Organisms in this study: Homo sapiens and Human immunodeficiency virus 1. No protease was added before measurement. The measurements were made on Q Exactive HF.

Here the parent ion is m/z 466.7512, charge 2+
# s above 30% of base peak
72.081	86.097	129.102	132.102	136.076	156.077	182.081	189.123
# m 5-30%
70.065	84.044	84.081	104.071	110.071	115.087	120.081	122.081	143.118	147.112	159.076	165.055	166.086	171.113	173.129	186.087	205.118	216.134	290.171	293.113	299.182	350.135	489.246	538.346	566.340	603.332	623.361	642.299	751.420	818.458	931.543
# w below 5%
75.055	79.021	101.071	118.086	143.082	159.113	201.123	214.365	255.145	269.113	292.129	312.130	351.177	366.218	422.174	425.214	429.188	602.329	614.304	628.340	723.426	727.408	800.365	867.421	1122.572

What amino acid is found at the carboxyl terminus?
It is tyrosine (Y).

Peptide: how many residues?
Length: 9 residues.

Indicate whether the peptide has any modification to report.
No modifications to list.

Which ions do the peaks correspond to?
70.065 imm P, 84.044 imm Q-NH3, 86.097 imm L/I, 101.071 imm Q, 115.087 a2, 136.076 imm Y, 143.082 b2, 182.081 y1, 292.129 y2-H2O, 293.113 y2-NH3, 299.182 b3, 350.135 y3-NH3, 538.346 a6, 566.340 b6, 623.361 b7, 723.426 a8, 751.420 b8

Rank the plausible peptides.
AARPGLGQY
Confidence: 0.99

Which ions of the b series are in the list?
b2, b3, b6, b7 and b8.

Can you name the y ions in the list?
y1.

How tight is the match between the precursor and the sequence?
The deviation from the calculated m/z of 466.7511 is +0.3 ppm.